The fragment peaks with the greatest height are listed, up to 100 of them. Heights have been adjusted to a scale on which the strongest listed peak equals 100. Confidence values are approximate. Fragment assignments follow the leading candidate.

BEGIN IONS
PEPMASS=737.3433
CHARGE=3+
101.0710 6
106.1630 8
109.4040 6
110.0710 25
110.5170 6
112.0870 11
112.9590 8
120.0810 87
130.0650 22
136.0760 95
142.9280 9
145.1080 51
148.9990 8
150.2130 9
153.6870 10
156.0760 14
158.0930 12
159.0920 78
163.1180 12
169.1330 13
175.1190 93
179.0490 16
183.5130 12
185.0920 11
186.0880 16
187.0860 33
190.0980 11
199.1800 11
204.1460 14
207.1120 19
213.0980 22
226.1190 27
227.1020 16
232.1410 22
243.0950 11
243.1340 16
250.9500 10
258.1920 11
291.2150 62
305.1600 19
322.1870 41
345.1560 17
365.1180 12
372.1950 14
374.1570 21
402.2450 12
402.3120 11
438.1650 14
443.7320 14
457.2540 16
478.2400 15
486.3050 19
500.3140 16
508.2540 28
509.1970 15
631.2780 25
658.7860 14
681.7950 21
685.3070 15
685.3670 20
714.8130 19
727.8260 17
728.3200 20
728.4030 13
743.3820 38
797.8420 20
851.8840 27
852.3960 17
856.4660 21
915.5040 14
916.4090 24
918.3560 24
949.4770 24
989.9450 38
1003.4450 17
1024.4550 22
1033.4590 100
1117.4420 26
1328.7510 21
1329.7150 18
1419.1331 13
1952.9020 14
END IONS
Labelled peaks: y1 = 175.1190 | y2 = 322.1870 | y5 = 685.3670 | y7 = 949.4770 | y15^2 = 851.8840 | y16^2 = 916.4090 | y17^2 = 989.9450 | b1 = 232.1410 | b3 = 508.2540 | y1-NH3 = 158.0930 | y2-NH3 = 305.1600 | a1 = 204.1460 | imm. Q = 101.0710 | imm. R-NH3 = 112.0870 | imm. F = 120.0810 | imm. Y = 136.0760 | intact tag = 145.1080
Leading candidate: (+144.10)-SFESTVGQGSDTYSYIFR and a sodium ion in place of a proton (+21.982 Da), position not fixed by the fragments 40% or something unlisted 60%

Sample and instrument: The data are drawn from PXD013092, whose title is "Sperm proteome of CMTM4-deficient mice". Sample source (organism): Mus musculus. Sample conditions: material: sperm; itraq mix: Cmtm4 knockout and wild type. Digestion of the proteins employed trypsin. Instrument: Q Exactive.